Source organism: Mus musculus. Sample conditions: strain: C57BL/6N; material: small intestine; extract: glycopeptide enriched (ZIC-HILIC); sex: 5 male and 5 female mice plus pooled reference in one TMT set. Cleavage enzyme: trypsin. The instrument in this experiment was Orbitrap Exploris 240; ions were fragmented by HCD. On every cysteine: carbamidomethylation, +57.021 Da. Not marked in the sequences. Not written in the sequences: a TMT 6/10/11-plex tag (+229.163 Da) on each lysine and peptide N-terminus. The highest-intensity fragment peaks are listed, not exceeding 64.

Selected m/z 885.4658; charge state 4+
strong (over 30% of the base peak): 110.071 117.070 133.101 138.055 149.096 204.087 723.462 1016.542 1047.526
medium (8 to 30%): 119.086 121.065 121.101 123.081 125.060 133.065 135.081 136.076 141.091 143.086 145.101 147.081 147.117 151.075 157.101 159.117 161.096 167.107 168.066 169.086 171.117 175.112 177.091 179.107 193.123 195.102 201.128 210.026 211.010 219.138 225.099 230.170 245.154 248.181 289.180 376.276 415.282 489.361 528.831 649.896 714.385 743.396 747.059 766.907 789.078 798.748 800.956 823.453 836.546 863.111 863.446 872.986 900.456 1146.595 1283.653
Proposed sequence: ASQLTSERDTLTIVTADHSHVFSFGGYTLR (0.90)
Modified residues: only the fixed ones | Calculated monoisotopic mass: 3537.8055 Da | Precursor mass error: +8.1 ppm | Backbone bonds with an ion: 8 of 29
Matched peaks: 900.456 -> y(8), 1047.526 -> y(9), 1146.595 -> y(10), 1283.653 -> y(11), 766.907 -> b(12)++, 823.453 -> b(13)++, 872.986 -> b(14)++, 1016.542 -> b(17)++, 110.071 -> H immonium, 136.076 -> Y immonium, 230.170 -> cleaved tag